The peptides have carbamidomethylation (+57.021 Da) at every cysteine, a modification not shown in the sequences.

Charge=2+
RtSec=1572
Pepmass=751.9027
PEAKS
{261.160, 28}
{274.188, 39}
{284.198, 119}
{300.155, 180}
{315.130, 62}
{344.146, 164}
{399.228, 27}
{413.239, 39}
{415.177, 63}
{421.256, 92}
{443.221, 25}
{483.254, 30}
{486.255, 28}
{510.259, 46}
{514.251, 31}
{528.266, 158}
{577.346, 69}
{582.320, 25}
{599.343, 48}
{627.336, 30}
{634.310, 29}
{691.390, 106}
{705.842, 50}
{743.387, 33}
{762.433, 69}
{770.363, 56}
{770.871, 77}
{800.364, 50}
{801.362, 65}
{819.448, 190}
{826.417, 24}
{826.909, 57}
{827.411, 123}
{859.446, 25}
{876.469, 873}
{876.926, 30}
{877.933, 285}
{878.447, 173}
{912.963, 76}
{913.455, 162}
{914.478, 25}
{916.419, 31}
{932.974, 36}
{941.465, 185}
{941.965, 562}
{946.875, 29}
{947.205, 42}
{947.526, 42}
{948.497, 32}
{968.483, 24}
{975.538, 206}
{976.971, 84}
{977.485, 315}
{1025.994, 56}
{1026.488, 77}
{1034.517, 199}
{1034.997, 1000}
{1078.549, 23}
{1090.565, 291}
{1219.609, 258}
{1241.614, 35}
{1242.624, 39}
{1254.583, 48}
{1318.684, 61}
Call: LAVEDVGGANGVFVR, probability 0.99
PTMs: none | Elemental formula: C66H107N19O21 | Intensity explained: 41% | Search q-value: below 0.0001 | Organism: Myxococcus xanthus | Observed mass: 1501.791 Da
Fragment matches: 274.188: y2, 284.198: b3, 300.155: internal AVE, 344.146: internal VED, 413.239: b4, 421.256: y3, 510.259: b5-H2O, 528.266: b5, 577.346: y5, 599.343: a6, 627.336: b6, 691.390: y6, 743.387: precursor-NH3 2+, 762.433: y7, 819.448: y8, 859.446: y9-NH3, 876.469: y9, 975.538: y10, 1090.565: y11, 1219.609: y12, 1318.684: y13

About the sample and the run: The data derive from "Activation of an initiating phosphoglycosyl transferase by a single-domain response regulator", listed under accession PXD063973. Derived from Myxococcus xanthus DK 1622. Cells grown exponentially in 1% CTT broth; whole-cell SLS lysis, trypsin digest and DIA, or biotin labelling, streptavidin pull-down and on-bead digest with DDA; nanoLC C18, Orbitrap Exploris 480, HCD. Sample conditions: strain: DK1622 background; material: cells. The peptides come from proteins digested with trypsin. Recorded with HCD fragmentation (instrument: Orbitrap Exploris 480).